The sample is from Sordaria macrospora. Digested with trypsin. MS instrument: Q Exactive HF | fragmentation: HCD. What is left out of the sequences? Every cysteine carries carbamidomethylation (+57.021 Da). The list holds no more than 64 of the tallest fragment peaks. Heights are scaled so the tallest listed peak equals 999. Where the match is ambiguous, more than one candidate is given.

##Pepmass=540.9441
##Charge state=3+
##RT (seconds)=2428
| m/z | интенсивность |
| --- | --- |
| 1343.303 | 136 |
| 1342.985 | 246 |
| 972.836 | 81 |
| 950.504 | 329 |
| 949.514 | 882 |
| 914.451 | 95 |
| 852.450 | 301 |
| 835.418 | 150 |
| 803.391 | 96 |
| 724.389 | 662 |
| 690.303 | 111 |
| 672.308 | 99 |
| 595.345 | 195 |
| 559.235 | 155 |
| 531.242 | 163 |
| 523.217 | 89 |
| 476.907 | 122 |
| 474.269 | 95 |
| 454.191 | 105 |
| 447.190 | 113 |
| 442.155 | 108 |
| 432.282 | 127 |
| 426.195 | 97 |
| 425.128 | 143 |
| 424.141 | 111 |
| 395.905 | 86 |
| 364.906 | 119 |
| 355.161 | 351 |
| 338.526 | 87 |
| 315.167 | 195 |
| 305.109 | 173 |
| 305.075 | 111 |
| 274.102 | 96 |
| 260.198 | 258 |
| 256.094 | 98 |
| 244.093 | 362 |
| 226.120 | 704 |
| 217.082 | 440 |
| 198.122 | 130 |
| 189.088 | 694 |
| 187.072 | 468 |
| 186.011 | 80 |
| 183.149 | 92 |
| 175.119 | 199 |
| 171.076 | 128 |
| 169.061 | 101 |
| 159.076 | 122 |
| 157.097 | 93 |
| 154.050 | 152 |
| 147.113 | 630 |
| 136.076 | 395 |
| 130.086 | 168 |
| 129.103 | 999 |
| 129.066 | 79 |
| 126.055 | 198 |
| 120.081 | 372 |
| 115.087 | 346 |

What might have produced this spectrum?
SEGEGVLPQEYTALK (confident, 99%)

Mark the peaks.
147.113 (y1), 260.198 (y2), 432.282 (y4), 595.345 (y5), 724.389 (y6), 852.450 (y7), 949.514 (y8), 217.082 (b2), 274.102 (b3), 559.235 (b6), 129.103 (y1-H2O), 130.086 (y1-NH3), 835.418 (y7-NH3), 256.094 (b3-H2O), 442.155 (b5-H2O), 189.088 (a2), 531.242 (a6), 157.097 (internal GV), 159.076 (internal EG-CO), 169.061 (internal EG-H2O), 187.072 (internal EG), 198.122 (internal PQ-CO), 226.120 (internal PQ), 244.093 (internal GEG), 355.161 (internal PQE), 136.076 (Imm-Y)

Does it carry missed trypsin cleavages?
It has none.

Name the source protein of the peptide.
leucine--tRNA ligase (SMACR_08166, A0A8S8ZKG9), residues 291 to 305.

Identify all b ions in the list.
b2, b3 and b6.

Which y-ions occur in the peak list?
y1, y2, y4, y5, y6, y7 and y8.